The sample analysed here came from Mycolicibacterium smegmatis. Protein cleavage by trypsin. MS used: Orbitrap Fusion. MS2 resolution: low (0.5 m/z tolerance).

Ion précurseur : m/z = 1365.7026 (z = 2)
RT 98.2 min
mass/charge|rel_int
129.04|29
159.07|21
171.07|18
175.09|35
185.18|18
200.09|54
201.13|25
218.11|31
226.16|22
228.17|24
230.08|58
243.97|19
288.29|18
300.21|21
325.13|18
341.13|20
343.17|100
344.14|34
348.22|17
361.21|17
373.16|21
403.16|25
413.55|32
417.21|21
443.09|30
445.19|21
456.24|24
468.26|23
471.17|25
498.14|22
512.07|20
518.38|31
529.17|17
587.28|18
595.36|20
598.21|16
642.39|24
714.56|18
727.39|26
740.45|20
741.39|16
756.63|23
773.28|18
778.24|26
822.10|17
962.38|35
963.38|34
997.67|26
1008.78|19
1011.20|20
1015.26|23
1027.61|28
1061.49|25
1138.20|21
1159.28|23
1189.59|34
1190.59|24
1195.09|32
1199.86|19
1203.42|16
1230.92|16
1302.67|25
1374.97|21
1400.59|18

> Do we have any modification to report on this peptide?
No, there is none to report.

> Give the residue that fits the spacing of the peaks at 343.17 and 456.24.
The observed gap, 113.07, agrees with the residue mass of leucine or isoleucine (L/I), 113.08.

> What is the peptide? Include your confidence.
1) TQLLMDAVADKLEIQVSQNDLTER, 99%

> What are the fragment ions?
343.17 [b3], 230.08 [b2], 175.09 [y1], 962.38 [y8], 1189.59 [y10], 1195.09 [y21(2+)], 518.38 [y4], 1302.67 [y11], 1061.49 [y9], 1190.59 [y10 M+1], 456.24 [b4], 1015.26 [y18(2+)], 1138.20 [y20(2+)], 773.28 [b7], 325.13 [b3-H2O], 587.28 [b5]

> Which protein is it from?
Trigger factor (tig, A0R199), residues 353 to 376.

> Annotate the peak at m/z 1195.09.
It is y21(2+) at m/z 1195.09: the last 21 residues (LMDAVADKLEIQVSQNDLTER), charge 2+.

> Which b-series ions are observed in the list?
b2, b3, b4, b5 and b7.